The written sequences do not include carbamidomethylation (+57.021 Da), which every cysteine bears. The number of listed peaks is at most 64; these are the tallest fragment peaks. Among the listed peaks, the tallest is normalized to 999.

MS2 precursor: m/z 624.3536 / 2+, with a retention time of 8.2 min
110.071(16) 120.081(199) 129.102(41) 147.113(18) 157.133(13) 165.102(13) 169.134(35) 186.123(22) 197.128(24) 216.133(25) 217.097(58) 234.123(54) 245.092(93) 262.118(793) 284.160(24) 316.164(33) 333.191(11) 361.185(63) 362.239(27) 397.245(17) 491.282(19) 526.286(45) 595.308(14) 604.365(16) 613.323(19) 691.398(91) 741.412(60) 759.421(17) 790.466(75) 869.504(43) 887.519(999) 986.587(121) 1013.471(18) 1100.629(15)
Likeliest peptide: FNVPVSLESKK
Confidence: 99%
Modified residues: none
Calculated monoisotopic mass: 1246.6921 Da
Precursor mass error: +0.4 ppm
Intensity explained: 92%
Bonds covered: 9 of 10
Order not fixed by the main ion series: S9-K10
Annotation:
110.071(16)[?] 120.081(199)[imm F] 129.102(41)[y1-H2O] 147.113(18)[y1] 157.133(13)[?] 165.102(13)[?] 169.134(35)[VP-CO internal] 186.123(22)[?] 197.128(24)[VP internal] 216.133(25)[SK internal] 217.097(58)[?] 234.123(54)[a2] 245.092(93)[b2-NH3] 262.118(793)[b2] 284.160(24)[PVS internal] 316.164(33)[?] 333.191(11)[a3] 361.185(63)[b3] 362.239(27)[y3] 397.245(17)[PVSL internal] 491.282(19)[y4] 526.286(45)[PVSLE internal] 595.308(14)[?] 604.365(16)[y5] 613.323(19)[PVSLES internal] 691.398(91)[y6] 741.412(60)[?] 759.421(17)[?] 790.466(75)[y7] 869.504(43)[y8-H2O] 887.519(999)[y8] 986.587(121)[y9] 1013.471(18)[?] 1100.629(15)[y10]

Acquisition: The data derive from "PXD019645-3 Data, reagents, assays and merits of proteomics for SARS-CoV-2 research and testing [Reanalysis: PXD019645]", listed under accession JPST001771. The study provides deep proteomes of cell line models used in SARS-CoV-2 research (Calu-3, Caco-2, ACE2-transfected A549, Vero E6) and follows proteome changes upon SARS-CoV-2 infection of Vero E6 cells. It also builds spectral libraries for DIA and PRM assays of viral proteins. Experimental condition: material: cells. Enzyme used for proteolysis: trypsin. The measurements were made on Orbitrap Fusion Lumos.